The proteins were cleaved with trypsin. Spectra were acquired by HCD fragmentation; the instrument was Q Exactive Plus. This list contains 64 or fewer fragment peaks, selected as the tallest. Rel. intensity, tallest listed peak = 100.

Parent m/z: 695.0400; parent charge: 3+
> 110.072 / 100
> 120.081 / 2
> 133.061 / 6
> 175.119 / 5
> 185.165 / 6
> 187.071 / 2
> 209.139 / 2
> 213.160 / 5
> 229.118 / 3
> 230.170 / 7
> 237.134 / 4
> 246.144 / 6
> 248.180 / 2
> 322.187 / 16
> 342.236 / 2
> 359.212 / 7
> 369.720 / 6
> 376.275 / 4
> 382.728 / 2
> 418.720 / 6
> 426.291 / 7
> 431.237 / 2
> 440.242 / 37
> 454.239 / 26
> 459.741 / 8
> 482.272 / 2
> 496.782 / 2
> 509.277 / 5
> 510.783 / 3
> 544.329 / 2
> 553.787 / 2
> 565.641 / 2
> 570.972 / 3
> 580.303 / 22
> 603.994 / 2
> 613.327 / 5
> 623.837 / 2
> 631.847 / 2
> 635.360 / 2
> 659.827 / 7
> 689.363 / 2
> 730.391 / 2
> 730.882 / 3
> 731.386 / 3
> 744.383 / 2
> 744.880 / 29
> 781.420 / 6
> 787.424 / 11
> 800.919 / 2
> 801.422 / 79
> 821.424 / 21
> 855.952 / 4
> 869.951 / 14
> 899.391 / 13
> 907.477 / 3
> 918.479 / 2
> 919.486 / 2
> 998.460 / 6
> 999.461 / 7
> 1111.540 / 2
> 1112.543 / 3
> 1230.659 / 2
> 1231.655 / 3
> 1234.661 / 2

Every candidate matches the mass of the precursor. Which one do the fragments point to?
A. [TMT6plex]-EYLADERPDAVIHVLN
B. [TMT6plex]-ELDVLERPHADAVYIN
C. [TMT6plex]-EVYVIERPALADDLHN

The peptide is [TMT6plex]-EYLADERPDAVIHVLN (A). Ion types: b and y; matched: 15 for A, 4 for B and 2 for C.

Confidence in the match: 99%
Fragment annotation: y_1 at 133.061 | y_2 at 246.144 | y_4 at 482.272 | y_11²⁺ at 631.847 | y_12²⁺ at 689.363 | y_14²⁺ at 781.420 | b_1 at 359.212 | b_3 at 635.360 | b_5 at 821.424 | b_7²⁺ at 553.787 | b_9²⁺ at 659.827 | b_11²⁺ at 744.880 | b_12²⁺ at 801.422 | b_13²⁺ at 869.951 | b_14²⁺ at 919.486 | y_2-NH3 at 229.118 | internal-VI-CO at 185.165 | internal-AD at 187.071 | internal-HV-CO at 209.139 | internal-VI at 213.160 | internal-HV at 237.134 | imm. H at 110.072 | tag ion at 230.170